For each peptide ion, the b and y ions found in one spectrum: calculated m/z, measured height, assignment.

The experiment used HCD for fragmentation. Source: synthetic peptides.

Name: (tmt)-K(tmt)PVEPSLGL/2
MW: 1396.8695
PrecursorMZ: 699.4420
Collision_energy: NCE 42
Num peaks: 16
132.102 9 y1
189.123 16 y2
302.207 6 y3
389.239 1 y4
456.800 100 b4²⁺
486.292 13 y5
505.326 54 b5²⁺
548.842 77 b6²⁺
587.428 72 b1
605.384 6 b7²⁺
633.895 7 b8²⁺
684.481 4 b2
783.549 10 b3
811.456 2 y8
912.592 18 b4
1096.677 5 b6

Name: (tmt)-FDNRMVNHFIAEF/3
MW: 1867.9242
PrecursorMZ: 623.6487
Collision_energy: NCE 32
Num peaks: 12
166.086 18 y1
295.129 3 y2
366.166 2 y3
492.266 26 b2
496.763 2 b6²⁺
553.784 19 b7²⁺
622.314 100 b8²⁺
689.340 2 y11²⁺
695.848 41 b9²⁺
752.390 18 b10²⁺
787.909 14 b11²⁺
852.430 8 b12²⁺

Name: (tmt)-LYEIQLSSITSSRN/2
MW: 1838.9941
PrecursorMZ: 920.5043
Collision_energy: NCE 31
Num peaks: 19
343.254 76 b1
376.194 7 y3
463.226 6 y4
506.318 27 b2
564.274 12 y5
635.360 64 b3
677.358 4 y6
748.444 34 b4
764.390 9 y7
851.422 22 y8
854.478 100 b13²⁺
876.503 49 b5
964.506 20 y9
989.587 20 b6
1076.619 7 b7
1092.564 25 y10
1205.648 14 y11
1334.691 8 y12
1497.754 11 y13

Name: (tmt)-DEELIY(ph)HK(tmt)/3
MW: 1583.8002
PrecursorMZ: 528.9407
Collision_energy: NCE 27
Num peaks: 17
257.171 65 y2²⁺
345.197 6 b1
376.276 67 y1
378.686 100 y3²⁺
435.228 32 y4²⁺
474.240 8 b2
491.770 22 y5²⁺
513.335 76 y2
556.291 5 y6²⁺
603.282 47 b3
605.273 22 b7²⁺
620.812 3 y7²⁺
716.366 87 b4
756.364 40 y3
829.450 53 b5
869.448 4 y4
1072.480 16 b6

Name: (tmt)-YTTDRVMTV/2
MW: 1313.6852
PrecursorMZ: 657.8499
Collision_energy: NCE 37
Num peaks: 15
118.086 9 y1
219.134 66 y2
350.174 8 y3
393.234 55 b1
433.732 86 b5²⁺
483.266 12 b6²⁺
494.281 34 b2
548.787 28 b7²⁺
595.329 31 b3
599.310 24 b8²⁺
605.344 100 y5
710.356 87 b4
720.371 6 y6
821.419 27 y7
922.466 38 y8